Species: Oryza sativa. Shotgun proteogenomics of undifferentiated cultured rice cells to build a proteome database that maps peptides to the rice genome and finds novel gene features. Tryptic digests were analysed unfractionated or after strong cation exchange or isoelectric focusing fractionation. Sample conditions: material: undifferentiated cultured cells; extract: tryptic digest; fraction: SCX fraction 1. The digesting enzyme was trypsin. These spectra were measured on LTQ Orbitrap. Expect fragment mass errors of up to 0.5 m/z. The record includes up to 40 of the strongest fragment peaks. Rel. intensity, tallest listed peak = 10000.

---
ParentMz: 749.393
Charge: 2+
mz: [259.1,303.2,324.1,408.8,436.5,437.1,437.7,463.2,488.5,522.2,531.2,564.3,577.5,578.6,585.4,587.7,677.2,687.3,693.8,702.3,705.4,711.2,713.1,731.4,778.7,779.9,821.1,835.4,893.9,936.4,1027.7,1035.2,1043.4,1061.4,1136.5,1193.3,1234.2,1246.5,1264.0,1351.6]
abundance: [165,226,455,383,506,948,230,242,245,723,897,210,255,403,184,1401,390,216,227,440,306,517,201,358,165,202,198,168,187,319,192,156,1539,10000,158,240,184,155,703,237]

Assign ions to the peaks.
mz,ion
463.2,y5
677.2,y7
1061.4,y11
531.2,y11²⁺
587.7,y12²⁺
693.8,y14²⁺
324.1,b3
437.1,b4
936.4,b9
1136.5,b11
1351.6,b14
1043.4,y11-H2O
522.2,y11-H2O²⁺
702.3,b7-H2O

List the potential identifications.
[Gln->pyro-Glu]-QLVLPEGTDVTGASK, probability 99%

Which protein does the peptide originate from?
Acyl carrier protein (OsJ_30173, A3C125), residues 69 to 83; number of other genes with the same peptide: 1.

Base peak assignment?
The peak at m/z 1061.4 is assigned to y11, which represents the last 11 residues (PEGTDVTGASK), charge 1+.